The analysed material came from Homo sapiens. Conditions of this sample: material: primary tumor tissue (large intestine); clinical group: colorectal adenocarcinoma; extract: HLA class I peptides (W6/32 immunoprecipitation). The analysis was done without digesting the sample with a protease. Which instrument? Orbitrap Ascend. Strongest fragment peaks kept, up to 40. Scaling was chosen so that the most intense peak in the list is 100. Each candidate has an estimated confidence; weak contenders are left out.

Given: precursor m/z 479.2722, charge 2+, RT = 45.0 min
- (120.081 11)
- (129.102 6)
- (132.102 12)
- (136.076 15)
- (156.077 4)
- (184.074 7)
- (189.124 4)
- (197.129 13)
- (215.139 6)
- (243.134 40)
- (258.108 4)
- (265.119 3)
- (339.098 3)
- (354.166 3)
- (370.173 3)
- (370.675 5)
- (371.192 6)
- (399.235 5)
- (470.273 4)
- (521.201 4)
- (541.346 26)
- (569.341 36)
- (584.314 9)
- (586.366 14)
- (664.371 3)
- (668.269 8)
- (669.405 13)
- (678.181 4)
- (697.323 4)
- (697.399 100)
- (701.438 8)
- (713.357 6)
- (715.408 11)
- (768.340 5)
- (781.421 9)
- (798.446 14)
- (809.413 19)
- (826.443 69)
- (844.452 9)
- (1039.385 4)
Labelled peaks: {"y1": 132.102, "y6": 715.408, "y7": 844.452, "b2": 243.134, "b3": 399.235, "b4": 470.273, "b5": 569.341, "b6": 697.399, "b7": 826.443, "y3-H2O": 371.192, "b7-NH3": 809.413, "a2": 215.139, "a5": 541.346, "a6": 669.405, "a7": 798.446, "int. QE": 258.108}
Sequences that fit:
  IERAVQEL (99%)
PTMs: none
Molecular formula: C41H72N12O14
Intensity explained: 71%
Bond coverage: 7 of 7
Protein: CCR4-NOT transcription complex subunit 1 (CNOT1, A5YKK6)
Organism: Homo sapiens